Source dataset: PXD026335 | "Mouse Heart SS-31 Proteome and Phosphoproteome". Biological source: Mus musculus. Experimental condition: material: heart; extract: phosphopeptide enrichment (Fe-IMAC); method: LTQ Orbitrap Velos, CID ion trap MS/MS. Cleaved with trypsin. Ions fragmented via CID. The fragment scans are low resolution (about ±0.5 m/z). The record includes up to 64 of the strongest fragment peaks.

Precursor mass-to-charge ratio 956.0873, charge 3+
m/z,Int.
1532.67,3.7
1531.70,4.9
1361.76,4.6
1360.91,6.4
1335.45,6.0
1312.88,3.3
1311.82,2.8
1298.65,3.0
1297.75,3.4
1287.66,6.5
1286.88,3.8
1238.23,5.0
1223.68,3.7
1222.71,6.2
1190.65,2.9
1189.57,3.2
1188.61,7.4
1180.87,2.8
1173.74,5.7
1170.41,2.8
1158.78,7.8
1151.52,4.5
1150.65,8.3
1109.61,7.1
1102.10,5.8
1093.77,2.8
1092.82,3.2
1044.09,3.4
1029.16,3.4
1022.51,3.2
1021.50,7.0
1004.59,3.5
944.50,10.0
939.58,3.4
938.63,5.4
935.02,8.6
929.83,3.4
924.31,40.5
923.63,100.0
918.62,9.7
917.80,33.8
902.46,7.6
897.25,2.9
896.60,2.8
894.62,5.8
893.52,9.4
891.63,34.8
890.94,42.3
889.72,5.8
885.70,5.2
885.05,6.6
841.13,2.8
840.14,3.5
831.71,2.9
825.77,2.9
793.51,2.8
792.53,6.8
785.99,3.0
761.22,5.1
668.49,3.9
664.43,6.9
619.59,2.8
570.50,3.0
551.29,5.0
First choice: KRIEGGS(ph)S(ph)NVFSM(ox)FEQTQIQEFK
Certainty: 0.90
Also possible: none in contention
Formula: C118H186N32O45P2S
Error: -1.6 ppm
Peak assignments:
ion	m/z
y4	551.29
y5	664.43
y6	792.53
y7	893.52
y9	1150.65
y10	1297.75
y12	1531.70
y13^2+	840.14
b10	1188.61
b11^2+	668.49
b18^2+	1102.10
b20^2+	1222.71
y8-NH3	1004.59
b11-H3PO4^2+	619.59
b16-H3PO4^2+	938.63
b19-H3PO4^2+	1109.61
b20-H3PO4^2+	1173.74
b21-H3PO4^2+	1238.23
b22-H3PO4^2+	1311.82
y6 M+1	793.51
y7 M+1	894.62
y9 M+1	1151.52
b10 M+1	1189.57
y10 M+1	1298.65
y12 M+1	1532.67